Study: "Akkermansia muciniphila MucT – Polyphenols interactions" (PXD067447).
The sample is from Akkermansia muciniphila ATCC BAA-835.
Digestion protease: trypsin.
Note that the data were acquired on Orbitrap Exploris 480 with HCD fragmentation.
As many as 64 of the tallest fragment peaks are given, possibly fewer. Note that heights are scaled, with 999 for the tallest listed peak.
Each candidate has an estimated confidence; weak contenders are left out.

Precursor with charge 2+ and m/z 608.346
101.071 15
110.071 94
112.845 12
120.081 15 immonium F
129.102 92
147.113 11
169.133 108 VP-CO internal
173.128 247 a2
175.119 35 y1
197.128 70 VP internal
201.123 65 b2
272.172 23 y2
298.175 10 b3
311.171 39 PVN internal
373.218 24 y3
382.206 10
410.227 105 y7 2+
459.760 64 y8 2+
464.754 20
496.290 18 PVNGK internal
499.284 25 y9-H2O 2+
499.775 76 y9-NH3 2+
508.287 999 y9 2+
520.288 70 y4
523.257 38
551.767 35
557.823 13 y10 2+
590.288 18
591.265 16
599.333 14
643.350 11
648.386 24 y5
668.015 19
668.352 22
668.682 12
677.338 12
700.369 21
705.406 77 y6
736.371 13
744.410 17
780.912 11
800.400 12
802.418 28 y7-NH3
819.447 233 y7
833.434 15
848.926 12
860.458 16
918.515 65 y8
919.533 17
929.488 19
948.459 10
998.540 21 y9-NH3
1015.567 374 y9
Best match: TVPVNGKFTPR - 99%
Calculated monoisotopic mass: 1214.6772 Da; Backbone bonds with an ion: 10 of 10; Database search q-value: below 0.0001; Taxon: Akkermansia muciniphila